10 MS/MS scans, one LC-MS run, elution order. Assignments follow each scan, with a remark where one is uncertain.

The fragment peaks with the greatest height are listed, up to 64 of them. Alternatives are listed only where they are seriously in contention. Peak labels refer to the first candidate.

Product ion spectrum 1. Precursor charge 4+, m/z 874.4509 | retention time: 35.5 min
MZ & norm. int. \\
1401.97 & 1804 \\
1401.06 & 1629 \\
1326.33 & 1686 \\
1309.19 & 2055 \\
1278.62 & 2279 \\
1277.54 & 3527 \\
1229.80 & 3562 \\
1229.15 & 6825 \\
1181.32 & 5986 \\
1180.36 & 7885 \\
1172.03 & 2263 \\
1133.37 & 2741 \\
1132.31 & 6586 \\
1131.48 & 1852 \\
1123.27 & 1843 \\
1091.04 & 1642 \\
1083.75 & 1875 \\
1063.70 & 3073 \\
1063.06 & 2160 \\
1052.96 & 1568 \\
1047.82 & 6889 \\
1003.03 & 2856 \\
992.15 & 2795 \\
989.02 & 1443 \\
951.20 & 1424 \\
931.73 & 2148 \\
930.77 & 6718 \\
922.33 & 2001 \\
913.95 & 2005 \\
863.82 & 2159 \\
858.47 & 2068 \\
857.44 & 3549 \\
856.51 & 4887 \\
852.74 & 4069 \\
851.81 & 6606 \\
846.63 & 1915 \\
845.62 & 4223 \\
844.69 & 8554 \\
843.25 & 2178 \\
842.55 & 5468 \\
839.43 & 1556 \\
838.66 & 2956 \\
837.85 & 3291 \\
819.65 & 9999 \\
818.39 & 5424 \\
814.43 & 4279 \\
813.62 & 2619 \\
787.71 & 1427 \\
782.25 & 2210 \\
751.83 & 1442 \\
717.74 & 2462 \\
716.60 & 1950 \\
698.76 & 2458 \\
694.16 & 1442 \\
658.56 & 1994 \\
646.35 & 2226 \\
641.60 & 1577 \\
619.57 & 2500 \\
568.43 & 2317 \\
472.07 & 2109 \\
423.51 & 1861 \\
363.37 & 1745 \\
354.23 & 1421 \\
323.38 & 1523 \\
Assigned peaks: 1047.82: y18 2+, 1083.75: y19 2+, 1132.31: y20 2+, 1180.36: y21 2+, 787.71: y21 3+, 1229.15: y22 2+, 1277.54: y23 2+, 1326.33: y24 2+, 716.60: b7, 844.69: b8, 568.43: b11 2+, 1063.06: b20 2+, 323.38: b3 or y3-H2O, 818.39: b16 2+ or y14 2+, 930.77: b18 2+ or y16 2+, 845.62: b8 M+1
Sequence: KPPPAPQQPPPPPAPHPQQHPQQHPQN(+0.98)QAHGK - less likely, 25% / KPPPAPQQPPPPPAPHPQQHPQ(+0.98)QHPQNQAHGK - less likely, 10% / KPPPAPQQPPPPPAPHPQQHPQQ(+0.98)HPQNQAHGK - less likely, 10% / KPPPAPQQPPPPPAPHPQQHPQQHPQ(+0.98)NQAHGK - less likely, 10%
These differ only in where the modification sits.

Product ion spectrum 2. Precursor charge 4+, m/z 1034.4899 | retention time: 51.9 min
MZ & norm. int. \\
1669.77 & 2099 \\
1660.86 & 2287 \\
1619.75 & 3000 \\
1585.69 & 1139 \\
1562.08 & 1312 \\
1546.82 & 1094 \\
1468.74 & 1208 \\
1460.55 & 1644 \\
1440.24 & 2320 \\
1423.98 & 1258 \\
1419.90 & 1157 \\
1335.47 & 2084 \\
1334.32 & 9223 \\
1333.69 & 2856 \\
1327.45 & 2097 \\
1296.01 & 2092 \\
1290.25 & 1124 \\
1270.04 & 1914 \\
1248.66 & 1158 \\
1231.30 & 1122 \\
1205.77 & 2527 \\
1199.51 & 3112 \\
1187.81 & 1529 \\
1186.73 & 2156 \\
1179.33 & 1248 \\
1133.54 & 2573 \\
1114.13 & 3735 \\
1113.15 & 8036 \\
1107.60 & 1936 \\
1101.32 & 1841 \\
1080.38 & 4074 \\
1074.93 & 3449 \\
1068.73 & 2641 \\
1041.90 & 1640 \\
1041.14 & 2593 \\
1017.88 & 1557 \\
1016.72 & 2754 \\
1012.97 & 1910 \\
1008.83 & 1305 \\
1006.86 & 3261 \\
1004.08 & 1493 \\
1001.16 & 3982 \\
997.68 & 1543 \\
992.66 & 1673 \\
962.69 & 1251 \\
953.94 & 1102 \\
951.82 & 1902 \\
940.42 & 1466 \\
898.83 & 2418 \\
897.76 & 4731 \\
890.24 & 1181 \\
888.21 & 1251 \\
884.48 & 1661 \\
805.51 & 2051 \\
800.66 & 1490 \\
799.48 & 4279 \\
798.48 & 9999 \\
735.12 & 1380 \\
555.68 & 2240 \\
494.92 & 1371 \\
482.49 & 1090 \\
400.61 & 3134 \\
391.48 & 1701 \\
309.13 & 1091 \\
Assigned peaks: 798.48: y7, 897.76: y8, 1468.74: y15, 735.12: y15 2+, 1333.69: b22 2+, 1113.15: b30 3+, 805.51: b7-H2O, 799.48: y7 M+1, 898.83: y8 M+1
Sequence: YEVSKSENENQEQIEESKEQQEPSSGGSVVPTVQEPK picked at isotope +1 - less likely, 20% / YEVSKSENEN(+0.98)QEQIEESKEQQEPSSGGSVVPTVQEPK - less likely, 10% / YEVSKSEN(+0.98)ENQEQIEESKEQQEPSSGGSVVPTVQEPK - less likely, 10% / YEVSKSENENQEQ(+0.98)IEESKEQQEPSSGGSVVPTVQEPK - less likely, 5%

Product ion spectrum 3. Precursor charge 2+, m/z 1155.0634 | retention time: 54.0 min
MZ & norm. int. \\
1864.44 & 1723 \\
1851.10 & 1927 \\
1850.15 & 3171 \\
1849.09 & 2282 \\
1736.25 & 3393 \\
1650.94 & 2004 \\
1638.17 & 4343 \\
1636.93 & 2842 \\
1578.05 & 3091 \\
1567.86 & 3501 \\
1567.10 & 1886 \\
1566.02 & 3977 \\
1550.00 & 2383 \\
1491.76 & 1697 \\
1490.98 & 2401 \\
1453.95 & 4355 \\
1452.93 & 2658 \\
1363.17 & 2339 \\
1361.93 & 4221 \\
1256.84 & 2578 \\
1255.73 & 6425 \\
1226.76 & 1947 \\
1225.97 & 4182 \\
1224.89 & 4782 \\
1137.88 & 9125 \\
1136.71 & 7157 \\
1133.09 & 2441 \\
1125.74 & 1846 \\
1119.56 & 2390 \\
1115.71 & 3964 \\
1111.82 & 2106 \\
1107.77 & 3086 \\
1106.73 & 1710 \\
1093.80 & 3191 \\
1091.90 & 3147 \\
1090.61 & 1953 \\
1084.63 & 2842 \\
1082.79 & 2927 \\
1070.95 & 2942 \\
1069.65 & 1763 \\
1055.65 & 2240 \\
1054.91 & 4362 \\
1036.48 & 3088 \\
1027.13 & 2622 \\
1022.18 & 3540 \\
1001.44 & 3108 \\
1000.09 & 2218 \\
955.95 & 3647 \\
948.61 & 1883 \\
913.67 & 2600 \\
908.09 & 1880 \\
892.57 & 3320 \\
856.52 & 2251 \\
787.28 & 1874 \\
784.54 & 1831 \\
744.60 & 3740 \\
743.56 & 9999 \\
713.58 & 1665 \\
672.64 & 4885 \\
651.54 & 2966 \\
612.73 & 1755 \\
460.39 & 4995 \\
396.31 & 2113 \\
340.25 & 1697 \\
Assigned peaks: 460.39: y4, 672.64: y6, 743.56: y7, 856.52: y8, 955.95: y9, 1054.91: y10, 1224.89: y12, 1361.93: y13, 1490.98: y14, 1578.05: y15, 1736.25: y17, 1111.82: y21 2+, 948.61: b9, 1255.73: b12, 1453.95: b14, 1638.17: b16, 1850.15: b18, 1125.74: b11-NH3, 1550.00: b15-NH3, 744.60: y7 M+1, 1225.97: y12 M+1, 1256.84: b12 M+1, 1851.10: b18 M+1
Sequence: SGYHQ(+0.98)SASEHGLVVIAPDTSPR - highly likely, 95%
Precursor error: +1.7 ppm; Intensity explained: 43%; From protein: S-formylglutathione hydrolase (ESD, P10768)

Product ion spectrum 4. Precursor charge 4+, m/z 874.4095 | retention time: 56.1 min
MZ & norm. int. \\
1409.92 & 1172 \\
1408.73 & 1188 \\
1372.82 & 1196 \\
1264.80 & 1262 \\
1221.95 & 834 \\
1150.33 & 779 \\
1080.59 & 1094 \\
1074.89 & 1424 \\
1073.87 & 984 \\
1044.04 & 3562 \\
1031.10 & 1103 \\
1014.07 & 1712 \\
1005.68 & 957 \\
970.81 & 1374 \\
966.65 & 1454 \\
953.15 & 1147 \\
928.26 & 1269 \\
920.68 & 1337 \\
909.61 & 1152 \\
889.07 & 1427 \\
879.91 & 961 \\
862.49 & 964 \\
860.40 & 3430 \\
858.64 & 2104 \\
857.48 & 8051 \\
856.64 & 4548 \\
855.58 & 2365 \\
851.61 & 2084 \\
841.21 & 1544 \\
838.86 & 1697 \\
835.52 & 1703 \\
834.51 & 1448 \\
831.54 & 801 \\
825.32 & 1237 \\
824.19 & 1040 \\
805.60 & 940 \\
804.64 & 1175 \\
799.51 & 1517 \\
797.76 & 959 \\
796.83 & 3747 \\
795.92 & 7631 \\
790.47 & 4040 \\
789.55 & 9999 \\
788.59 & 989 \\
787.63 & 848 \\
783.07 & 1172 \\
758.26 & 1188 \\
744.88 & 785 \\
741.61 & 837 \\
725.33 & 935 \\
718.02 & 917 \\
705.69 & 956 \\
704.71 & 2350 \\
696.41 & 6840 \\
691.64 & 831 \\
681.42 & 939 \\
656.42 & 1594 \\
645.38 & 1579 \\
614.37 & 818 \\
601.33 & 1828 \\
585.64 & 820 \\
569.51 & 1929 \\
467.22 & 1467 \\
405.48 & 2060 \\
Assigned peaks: 405.48: y7 2+, 795.92: y15 2+, 909.61: y17 2+, 1044.04: y20 2+, 696.41: y20 3+, 1408.73: b16, 889.07: b20 2+, 953.15: b21 2+, 879.91: b20-H2O 2+, 1409.92: b16 M+1
Sequence: NAAFGQSGGAGSDSNSPGN(+0.98)VQPNSAPSVESHPVLEK - less likely, 35% / NAAFGQSGGAGSDSNSPGNVQ(+0.98)PNSAPSVESHPVLEK - less likely, 35% / NAAFGQSGGAGSDSNSPGNVQPN(+0.98)SAPSVESHPVLEK - less likely, 10%
These differ only in where the modification sits.

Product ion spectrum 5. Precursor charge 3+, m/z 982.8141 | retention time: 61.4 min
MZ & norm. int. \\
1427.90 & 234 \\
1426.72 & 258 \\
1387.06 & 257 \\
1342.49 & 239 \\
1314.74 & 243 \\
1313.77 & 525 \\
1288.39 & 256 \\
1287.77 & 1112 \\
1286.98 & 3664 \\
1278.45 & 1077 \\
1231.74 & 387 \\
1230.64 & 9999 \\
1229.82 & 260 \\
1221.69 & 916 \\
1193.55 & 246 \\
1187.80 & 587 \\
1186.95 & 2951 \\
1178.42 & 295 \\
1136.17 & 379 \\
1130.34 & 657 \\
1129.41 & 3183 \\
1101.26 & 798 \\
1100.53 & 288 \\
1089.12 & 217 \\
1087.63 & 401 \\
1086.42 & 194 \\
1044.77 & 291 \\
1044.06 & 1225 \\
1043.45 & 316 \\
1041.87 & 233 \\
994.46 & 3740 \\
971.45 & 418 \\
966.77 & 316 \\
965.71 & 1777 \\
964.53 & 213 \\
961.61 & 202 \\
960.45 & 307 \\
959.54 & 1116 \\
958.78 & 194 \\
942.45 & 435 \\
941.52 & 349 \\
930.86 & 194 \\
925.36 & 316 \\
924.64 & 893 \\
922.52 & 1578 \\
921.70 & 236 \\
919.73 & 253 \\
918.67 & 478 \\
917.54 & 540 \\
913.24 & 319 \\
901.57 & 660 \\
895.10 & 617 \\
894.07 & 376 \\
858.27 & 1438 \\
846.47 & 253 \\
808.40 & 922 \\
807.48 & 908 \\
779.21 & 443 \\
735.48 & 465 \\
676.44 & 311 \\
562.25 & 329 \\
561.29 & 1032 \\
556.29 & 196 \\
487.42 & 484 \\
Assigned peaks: nothing assigned
Sequence: not identified

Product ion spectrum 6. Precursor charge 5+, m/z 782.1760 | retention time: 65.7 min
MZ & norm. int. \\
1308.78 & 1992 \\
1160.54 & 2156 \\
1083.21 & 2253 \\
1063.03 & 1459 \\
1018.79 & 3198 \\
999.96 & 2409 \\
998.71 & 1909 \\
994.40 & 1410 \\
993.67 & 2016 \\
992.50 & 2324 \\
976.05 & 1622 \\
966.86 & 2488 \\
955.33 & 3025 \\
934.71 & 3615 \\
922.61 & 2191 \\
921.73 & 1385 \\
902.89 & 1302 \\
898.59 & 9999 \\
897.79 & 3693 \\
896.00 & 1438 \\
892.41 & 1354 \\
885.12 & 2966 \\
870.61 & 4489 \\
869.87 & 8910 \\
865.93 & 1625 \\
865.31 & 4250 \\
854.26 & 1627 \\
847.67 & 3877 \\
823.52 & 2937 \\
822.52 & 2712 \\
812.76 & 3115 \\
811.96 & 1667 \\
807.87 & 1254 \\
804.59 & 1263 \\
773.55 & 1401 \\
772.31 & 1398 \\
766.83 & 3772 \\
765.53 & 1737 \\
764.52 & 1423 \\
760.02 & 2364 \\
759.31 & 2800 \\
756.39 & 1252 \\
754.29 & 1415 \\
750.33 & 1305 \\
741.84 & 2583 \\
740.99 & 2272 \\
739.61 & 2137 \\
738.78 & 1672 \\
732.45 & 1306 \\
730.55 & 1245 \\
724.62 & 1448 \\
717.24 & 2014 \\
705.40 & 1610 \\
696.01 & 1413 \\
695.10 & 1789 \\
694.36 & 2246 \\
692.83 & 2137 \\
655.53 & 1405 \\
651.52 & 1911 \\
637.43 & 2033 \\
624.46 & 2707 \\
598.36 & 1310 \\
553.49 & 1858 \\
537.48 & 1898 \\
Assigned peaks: 694.36: y6, 822.52: y7, 537.48: y9 2+, 651.52: y11 2+, 847.67: y15 2+, 1018.79: y18 2+, 1083.21: y19 2+, 772.31: b7, 999.96: b18 2+, 754.29: b7-H2O
Sequence: ATEEPEDVRSEAALDQEQITAAYSVEHNQLEAHPK picked at isotope +1 - highly likely, 85%
Intensity explained: 16%; From protein: Protein PRRC2C (PRRC2C, Q9Y520)

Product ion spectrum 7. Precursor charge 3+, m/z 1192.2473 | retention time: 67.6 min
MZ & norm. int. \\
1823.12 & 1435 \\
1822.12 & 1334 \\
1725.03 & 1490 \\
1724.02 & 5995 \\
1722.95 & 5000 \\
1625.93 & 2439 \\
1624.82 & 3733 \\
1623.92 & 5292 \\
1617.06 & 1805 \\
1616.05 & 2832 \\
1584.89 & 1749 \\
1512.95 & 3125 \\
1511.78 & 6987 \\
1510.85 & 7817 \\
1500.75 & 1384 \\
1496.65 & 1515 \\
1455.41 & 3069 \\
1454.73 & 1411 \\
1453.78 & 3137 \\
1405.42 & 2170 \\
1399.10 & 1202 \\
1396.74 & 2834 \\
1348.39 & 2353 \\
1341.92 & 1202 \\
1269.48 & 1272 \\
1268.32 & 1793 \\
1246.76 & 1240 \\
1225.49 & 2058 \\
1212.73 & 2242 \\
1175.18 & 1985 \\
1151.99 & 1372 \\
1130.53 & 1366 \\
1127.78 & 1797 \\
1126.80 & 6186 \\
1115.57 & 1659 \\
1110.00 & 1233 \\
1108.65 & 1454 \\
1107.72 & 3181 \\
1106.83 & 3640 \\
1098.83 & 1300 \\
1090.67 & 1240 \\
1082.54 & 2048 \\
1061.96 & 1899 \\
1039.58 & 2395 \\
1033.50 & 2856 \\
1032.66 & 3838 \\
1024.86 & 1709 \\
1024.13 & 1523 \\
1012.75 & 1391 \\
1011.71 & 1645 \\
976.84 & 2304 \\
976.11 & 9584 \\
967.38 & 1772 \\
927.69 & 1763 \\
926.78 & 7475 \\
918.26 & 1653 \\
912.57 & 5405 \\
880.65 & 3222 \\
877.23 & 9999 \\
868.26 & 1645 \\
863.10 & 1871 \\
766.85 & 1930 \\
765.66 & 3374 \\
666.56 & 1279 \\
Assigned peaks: 666.56: y6, 765.66: y7, 880.65: y8, 1011.71: y9, 1082.54: y10, 1396.74: y13, 1453.78: y14, 1510.85: y15, 1623.92: y16, 1722.95: y17, 1822.12: y18, 1268.32: y24 2+, 1115.57: y32 3+, 1039.58: b10, 1126.80: b11, 1500.75: b14, 1616.05: b15, 877.23: b16 2+, 976.11: b18 2+, 1032.66: b19 2+, 1246.76: b24 2+, 1405.42: b27 2+, 967.38: b18-H2O 2+, 926.78: b17 2+ or b9, 1496.65: y29 2+ or b29-H2O 2+, 766.85: y7 M+1, 1127.78: b11 M+1, 1454.73: y14 M+1, 1511.78: y15 M+1, 1617.06: b15 M+1, 1624.82: y16 M+1, 1724.02: y17 M+1, 1823.12: y18 M+1
Sequence: TERPVNSAALSPNYDHVVLGGGQEAMDVTTTSTR picked at isotope +1 - highly likely, 85%
Intensity explained: 65%; From protein: Eukaryotic translation initiation factor 3 subunit I (EIF3I, Q13347)

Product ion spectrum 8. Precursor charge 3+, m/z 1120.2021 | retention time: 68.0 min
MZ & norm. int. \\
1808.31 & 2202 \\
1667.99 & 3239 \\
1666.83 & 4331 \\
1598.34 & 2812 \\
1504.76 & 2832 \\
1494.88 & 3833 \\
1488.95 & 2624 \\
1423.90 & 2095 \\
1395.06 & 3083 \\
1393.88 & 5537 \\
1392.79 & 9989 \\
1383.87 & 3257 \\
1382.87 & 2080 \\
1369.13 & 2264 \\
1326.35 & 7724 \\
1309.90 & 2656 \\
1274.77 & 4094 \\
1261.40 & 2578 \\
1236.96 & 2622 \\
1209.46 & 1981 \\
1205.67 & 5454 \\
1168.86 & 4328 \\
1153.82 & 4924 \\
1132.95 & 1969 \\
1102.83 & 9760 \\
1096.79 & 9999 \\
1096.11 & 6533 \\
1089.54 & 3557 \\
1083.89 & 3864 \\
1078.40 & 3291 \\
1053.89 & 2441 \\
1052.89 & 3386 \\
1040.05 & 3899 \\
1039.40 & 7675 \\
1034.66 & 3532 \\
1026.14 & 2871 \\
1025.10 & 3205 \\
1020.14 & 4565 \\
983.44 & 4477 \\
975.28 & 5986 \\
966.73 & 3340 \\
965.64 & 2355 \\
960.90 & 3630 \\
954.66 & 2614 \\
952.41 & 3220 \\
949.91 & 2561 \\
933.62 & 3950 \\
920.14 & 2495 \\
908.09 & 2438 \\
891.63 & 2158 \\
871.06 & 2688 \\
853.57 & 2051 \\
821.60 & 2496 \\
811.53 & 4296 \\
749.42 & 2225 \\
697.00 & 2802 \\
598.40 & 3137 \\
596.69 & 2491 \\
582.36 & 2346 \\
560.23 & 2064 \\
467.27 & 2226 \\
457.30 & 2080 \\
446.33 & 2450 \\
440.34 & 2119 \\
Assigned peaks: 811.53: y7, 1168.86: y10, 1083.89: y19 2+, 1205.67: y21 2+, 1326.35: y23 2+, 821.60: b7, 1666.83: b14, 983.44: b17 2+, 1096.11: b19 2+, 1153.82: b20 2+, 1274.77: b22 2+, 1504.76: y13-NH3, 853.57: b15-H2O 2+, 1209.46: b21-H2O 2+, 467.27: a4, 1667.99: b14 M+1
Sequence: LEHDVNIQFPDKDDGNQPQDQ(+0.98)ITITGYEK - less likely, 35% / LEHDVNIQFPDKDDGNQPQDQITITGYEK picked at isotope +1 - less likely, 25% / LEHDVNIQFPDKDDGNQPQ(+0.98)DQITITGYEK - less likely, 10% / LEHDVNIQFPDKDDGN(+0.98)QPQDQITITGYEK - less likely, 10%

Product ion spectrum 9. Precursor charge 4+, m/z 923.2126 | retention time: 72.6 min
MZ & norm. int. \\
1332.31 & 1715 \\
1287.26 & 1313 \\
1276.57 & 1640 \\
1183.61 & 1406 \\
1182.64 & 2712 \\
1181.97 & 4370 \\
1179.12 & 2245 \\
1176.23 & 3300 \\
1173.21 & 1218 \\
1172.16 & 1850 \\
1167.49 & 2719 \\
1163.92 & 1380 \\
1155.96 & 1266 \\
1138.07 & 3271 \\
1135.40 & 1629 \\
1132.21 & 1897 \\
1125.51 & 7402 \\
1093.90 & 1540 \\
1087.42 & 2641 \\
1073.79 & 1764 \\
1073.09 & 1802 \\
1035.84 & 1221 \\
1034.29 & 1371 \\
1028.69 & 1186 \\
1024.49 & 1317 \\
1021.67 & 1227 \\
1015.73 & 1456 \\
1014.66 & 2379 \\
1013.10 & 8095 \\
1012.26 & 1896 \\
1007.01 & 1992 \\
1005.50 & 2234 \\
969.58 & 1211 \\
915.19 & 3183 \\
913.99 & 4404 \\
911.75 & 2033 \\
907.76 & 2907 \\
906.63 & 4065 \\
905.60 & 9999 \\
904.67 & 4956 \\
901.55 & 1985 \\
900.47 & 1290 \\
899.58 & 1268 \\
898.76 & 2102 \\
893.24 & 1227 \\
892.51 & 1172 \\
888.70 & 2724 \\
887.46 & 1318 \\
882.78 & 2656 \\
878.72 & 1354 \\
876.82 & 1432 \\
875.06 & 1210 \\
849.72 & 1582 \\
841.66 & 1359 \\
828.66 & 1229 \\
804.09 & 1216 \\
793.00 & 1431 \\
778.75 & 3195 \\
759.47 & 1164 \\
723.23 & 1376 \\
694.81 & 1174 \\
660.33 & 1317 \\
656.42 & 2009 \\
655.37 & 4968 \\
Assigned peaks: 655.37: y6, 898.76: y8, 1087.42: y20 2+, 904.67: b8, 759.47: b13 2+, 1132.21: b20 2+, 1125.51: b30 3+, 1181.97: b32 3+, 656.42: y6 M+1, 899.58: y8 M+1
Sequence: R(+0.98)KPPVPLDWAEVQSQGEETNASDQQNEPQLGLK - less likely, 15% / RKPPVPLDWAEVQSQGEETNASDQQNEPQLGLK picked at isotope +1 - less likely, 10% / RKPPVPLDWAEVQ(+0.98)SQGEETNASDQQNEPQLGLK - less likely, 5%

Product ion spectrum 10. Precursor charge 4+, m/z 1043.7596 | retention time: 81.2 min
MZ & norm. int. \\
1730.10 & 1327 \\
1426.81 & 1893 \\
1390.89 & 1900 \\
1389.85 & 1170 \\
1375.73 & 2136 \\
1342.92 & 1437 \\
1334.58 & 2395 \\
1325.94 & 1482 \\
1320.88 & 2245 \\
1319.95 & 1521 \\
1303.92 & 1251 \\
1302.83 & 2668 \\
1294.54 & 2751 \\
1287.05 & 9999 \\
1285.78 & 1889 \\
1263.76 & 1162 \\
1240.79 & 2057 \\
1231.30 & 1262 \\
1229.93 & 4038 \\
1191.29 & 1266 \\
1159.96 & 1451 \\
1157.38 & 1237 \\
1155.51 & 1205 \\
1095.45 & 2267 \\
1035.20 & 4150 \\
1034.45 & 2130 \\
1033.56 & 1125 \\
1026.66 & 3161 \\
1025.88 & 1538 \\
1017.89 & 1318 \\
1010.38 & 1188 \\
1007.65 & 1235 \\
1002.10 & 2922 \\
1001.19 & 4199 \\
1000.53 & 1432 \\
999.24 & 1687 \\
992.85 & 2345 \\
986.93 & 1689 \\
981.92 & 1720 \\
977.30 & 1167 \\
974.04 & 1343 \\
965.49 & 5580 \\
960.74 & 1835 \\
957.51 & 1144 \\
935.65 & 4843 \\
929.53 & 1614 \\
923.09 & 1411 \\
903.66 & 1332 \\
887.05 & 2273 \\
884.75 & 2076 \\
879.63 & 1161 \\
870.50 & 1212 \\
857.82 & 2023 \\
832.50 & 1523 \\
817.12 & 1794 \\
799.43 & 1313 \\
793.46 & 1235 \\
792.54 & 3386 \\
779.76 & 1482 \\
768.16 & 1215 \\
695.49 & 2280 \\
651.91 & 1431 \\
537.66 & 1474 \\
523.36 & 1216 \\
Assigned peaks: 1302.83: y10, 651.91: y10 2+, 1389.85: y11, 974.04: y16 2+, 1095.45: y18 2+, 1229.93: y21 2+, 1294.54: y22 2+, 1033.56: y26 3+, 1159.96: y29 3+, 695.49: b6, 1334.58: b11, 935.65: b16 2+, 884.75: b23 3+, 957.51: b25 3+, 1303.92: y10 M+1
Sequence: NTVHDQEHIMEHLEGVINKPEAEMSPQELQLHYFK picked at isotope +1 - highly likely, 85%
Intensity explained: 25%; From protein: Multiple coagulation factor deficiency protein 2 (MCFD2, Q8NI22)

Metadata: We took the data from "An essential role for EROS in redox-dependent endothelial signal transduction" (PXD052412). Sample from Homo sapiens. Sample conditions: strain: HUVEC; material: cells. Enzyme: trypsin. Instrument: LTQ Orbitrap Elite (fragmentation by CID). MS2 resolution: low (0.5 m/z tolerance).